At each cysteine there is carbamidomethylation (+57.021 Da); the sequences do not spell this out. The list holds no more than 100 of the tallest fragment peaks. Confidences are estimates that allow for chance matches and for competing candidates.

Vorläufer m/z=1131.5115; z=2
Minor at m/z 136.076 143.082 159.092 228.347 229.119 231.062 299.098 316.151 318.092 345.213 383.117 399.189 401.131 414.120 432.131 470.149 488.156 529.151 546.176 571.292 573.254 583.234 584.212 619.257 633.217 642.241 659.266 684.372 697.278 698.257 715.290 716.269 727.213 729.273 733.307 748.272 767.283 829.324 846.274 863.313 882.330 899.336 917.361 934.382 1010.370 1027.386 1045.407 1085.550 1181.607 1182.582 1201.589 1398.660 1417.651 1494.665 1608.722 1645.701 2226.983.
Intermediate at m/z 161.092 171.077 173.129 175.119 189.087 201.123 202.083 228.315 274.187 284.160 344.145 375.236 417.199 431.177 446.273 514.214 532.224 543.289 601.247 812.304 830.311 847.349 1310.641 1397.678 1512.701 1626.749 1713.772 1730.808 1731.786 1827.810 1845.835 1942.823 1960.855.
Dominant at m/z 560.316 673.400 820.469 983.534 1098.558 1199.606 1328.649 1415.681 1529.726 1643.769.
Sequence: TSIDDSNNSETDYFINATVR
Confidence in the match: 99%
Mods: none
Theoretical neutral mass: 2261.0084 Da
Error: +0.0 ppm
Matched intensity: 86%
Residues the ladder does not order: T1-S2
Peak annotations: {"imm(Y)": 136.076, "a2+": 161.092, "b2-H2O+": 171.077, "int(SI-CO)": 173.129, "y1+": 175.119, "b2+": 189.087, "int(SI)": 201.123, "int(SN)": 202.083, "int(ID)": 229.119, "int(DD)": 231.062, "y2+": 274.187, "b3-H2O+": 284.160, "int(SID)": 316.151, "int(DDS)": 318.092, "int(IDD)": 344.145, "y3+": 375.236, "b4-H2O+": 399.189, "b4+": 417.199, "int(SIDD)": 431.177, "y4+": 446.273, "b5-H2O+": 514.214, "b5+": 532.224, "y5-NH3+": 543.289, "y5+": 560.316, "b6-H2O+": 601.247, "b6+": 619.257, "y6+": 673.400, "b7-H2O+": 715.290, "b7-NH3+": 716.269, "b7+": 733.307, "y7+": 820.469, "b8-NH3+": 830.311, "b8+": 847.349, "b9+": 934.382, "y8+": 983.534, "b10-H2O+": 1045.407, "y9+": 1098.558, "y10-H2O+": 1181.607, "y10-NH3+": 1182.582, "y10+": 1199.606, "y11-H2O+": 1310.641, "y11+": 1328.649, "y12-H2O+": 1397.678, "y12-NH3+": 1398.660, "y12+": 1415.681, "y13-NH3+": 1512.701, "y13+": 1529.726, "y14-NH3+": 1626.749, "y14+": 1643.769, "y15-NH3+": 1713.772, "y15+": 1730.808, "y16-H2O+": 1827.810, "y16+": 1845.835, "y17+": 1960.855}

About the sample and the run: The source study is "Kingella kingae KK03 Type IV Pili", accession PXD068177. The material is from Kingella kingae PYKK081. Proteomic identification of proteins in purified type IV pili from wild-type Kingella kingae strain KK03, used to find the minor pilins that make up the pilus. A single pilus preparation was analysed; the rest of the study used genetics, adherence, motility and transformation assays. Enzyme used for proteolysis: trypsin. Instrument for these spectra: Orbitrap Exploris 480.